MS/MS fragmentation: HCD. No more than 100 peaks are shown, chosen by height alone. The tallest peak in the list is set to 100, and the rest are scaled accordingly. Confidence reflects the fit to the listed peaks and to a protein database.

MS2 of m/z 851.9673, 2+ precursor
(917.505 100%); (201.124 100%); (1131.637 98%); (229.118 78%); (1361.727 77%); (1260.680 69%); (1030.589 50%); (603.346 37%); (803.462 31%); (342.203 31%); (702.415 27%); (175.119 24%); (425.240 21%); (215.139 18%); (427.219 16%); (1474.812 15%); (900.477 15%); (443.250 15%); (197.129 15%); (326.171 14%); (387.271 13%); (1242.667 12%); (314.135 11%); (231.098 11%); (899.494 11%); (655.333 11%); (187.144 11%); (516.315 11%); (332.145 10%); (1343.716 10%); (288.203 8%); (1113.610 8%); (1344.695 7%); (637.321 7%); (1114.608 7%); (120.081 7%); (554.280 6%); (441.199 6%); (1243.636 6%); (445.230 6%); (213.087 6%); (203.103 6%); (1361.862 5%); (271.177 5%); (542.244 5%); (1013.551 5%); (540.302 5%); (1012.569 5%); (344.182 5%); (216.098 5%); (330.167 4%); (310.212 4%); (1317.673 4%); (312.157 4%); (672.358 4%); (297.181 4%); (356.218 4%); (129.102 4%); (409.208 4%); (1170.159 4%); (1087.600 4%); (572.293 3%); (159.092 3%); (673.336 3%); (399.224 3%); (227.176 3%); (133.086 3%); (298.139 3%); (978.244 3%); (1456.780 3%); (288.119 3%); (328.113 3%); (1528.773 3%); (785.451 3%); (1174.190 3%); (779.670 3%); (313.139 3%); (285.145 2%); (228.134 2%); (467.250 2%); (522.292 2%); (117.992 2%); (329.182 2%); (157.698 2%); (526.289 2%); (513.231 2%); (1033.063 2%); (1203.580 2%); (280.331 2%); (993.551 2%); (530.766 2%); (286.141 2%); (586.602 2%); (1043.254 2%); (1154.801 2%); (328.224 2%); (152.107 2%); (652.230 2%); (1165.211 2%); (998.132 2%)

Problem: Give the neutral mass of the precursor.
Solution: Applying (m/z − 1.00728) × 2 yields 1701.920 Da.

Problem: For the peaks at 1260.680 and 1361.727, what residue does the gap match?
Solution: They sit 101.047 apart, and that matches threonine (T) (residue mass 101.048).

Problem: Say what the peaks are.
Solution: 175.119 = y1 +R | 288.203 = y2 +I | 387.271 = y3 +V | 516.315 = y4 +E | 603.346 = y5 +S | 702.415 = y6 +V | 803.462 = y7 +T | 917.505 = y8 +N | 1030.589 = y9 +I | 1131.637 = y10 +T | 1260.680 = y11 +E | 1361.727 = y12 +T | 1474.812 = y13 +L | 229.118 = b2 +DI | 342.203 = b3 +L | 443.250 = b4 +T | 572.293 = b5 +E | 673.336 = b6 +T | 271.177 = y2-NH3 | 785.451 = y7-H2O | 899.494 = y8-H2O | 1242.667 = y11-H2O | 1343.716 = y12-H2O | 1344.695 = y12-NH3 | 672.358 = y12-H2O 2+ | 425.240 = b4-H2O | 554.280 = b5-H2O | 655.333 = b6-H2O | 201.124 = a2 | 187.144 = int. LT-CO | 197.129 = int. LT-H2O | 203.103 = int. TE-CO | 213.087 = int. TE-H2O | 215.139 = int. LT | 216.098 = int. NT | 227.176 = int. IL | 228.134 = int. IN | 231.098 = int. TE | 310.212 = int. ILT-H2O | 314.135 = int. TET-H2O | 326.171 = int. LTE-H2O | 328.224 = int. ILT | 329.182 = int. TIN | 332.145 = int. TET | 344.182 = int. LTE | 445.230 = int. LTET

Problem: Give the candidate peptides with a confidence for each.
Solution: {"DILTETINTVSEVIR": "very high, 99%"}

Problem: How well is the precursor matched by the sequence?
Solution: Using the theoretical m/z of 851.9647, one obtains an error of +3.0 ppm.

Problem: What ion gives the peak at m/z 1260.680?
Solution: m/z 1260.680 is identified as y11, representing the last 11 residues (ETINTVSEVIR), charge 1+.

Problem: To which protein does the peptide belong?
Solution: General vesicular transport factor p115 (USO1, O60763), residues 328 to 342.